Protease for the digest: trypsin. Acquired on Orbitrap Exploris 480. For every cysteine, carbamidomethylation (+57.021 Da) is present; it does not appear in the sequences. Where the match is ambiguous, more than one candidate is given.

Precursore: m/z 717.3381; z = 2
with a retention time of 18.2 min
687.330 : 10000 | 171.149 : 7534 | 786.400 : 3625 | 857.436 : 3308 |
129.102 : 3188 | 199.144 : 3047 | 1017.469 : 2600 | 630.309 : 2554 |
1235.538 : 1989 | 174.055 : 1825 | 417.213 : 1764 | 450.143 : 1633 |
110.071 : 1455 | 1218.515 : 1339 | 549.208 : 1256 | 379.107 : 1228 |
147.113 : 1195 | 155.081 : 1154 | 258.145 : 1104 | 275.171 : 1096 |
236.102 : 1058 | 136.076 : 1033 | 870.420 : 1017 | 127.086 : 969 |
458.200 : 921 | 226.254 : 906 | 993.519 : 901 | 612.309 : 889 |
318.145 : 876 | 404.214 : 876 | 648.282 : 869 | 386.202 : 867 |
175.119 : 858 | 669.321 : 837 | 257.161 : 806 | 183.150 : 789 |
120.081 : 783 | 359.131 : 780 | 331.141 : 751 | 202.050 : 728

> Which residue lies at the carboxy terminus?
K (lysine).

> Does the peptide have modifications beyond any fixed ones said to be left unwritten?
Yes, it carries dioxidation on W3.

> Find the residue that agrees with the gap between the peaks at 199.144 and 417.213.
Observed 218.069, residue mass 218.069, matched to tryptophan (W) with dioxidation.

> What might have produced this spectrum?
* VVW[Dioxidation]CAVGPEEQK [0.90]

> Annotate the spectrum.
147.113 y1 +K; 275.171 y2 +Q; 404.214 y3 +E; 630.309 y5 +PE; 687.330 y6 +G; 786.400 y7 +V; 857.436 y8 +A; 1017.469 y9 +C; 1235.538 y10 +W[Dioxidation]; 199.144 b2 +VV; 417.213 b3 +W[Dioxidation]; 648.282 b5 +CA; 129.102 y1-H2O; 257.161 y2-H2O; 258.145 y2-NH3; 386.202 y3-H2O; 669.321 y6-H2O; 1218.515 y10-NH3; 171.149 a2; 127.086 int. GP-CO; 155.081 int. GP; 318.145 int. VW[Dioxidation]; 331.141 int. CAV; 379.107 int. W[Dioxidation]C; 450.143 int. W[Dioxidation]CA; 549.208 int. VW[Dioxidation]CA

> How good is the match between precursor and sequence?
The theoretical value, m/z 717.3401, yields a relative error of -2.8 ppm.

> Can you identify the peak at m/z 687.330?
What appears at m/z 687.330 is y6, namely the last 6 residues (GPEEQK), charge 1+.

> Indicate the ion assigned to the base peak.
m/z 687.330 is due to y6, that is, the last 6 residues (GPEEQK), charge 1+.